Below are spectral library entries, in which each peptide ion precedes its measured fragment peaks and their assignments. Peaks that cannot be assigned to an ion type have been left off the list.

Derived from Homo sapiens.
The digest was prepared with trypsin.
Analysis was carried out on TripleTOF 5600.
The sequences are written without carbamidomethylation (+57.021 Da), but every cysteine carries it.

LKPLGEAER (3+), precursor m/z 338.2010
84.043;10 = immonium E-H2O
86.095;14 = immonium L/I
175.118;16 = y1
242.184;15 = b2
319.700;10 = b6++
375.197;100 = y3
386.198;33 = y7++
397.205;13 = internal PLGE
441.250;15 = y8-H2O++
441.736;10 = y8-NH3++
450.251;73 = y8++
486.240;16 = y4-H2O
504.233;14 = y4
543.245;18 = y5-H2O
561.260;19 = y5
674.333;20 = y6
771.414;22 = y7
Confidence: almost certain, 99%